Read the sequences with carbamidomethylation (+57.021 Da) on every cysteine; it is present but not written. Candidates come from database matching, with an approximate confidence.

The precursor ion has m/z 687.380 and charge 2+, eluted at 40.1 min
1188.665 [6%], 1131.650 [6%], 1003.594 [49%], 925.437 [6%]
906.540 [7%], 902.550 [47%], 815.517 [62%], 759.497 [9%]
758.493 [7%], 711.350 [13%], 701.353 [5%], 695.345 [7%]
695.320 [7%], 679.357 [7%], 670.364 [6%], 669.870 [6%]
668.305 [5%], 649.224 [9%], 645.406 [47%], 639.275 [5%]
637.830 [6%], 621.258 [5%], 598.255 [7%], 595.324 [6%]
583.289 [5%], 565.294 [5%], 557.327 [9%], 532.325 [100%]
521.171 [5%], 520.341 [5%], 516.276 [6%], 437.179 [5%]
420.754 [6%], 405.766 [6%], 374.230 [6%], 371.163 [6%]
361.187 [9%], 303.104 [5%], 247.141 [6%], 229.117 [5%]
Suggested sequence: GQGQTSGIIPFIR
Posterior probability: 99%
Chemical formula: C61H100N18O18; Matched intensity: 68%; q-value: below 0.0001; Protein: Ribonucleoside-diphosphate reductase (CCNA_03607, A0A0H3CC10); Protein's organism: Caulobacter vibrioides; Order taken from the database: G1-Q2, P10-R13
Fragment assignments:
b4 371.163
y4 532.325
y10-H2O 2+ 557.327
b7-H2O 598.255
y5 645.406
b8-H2O 711.350
y6 758.493
y7 815.517
y8 902.550
y9 1003.594
y10 1131.650
y11 1188.665

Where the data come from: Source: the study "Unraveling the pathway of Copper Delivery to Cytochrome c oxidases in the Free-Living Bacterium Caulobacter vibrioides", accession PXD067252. Derived from Caulobacter vibrioides NA1000. Conditions of this sample: strain: NA1000; material: whole cells. The protease here was trypsin. Instrument: timsTOF Pro.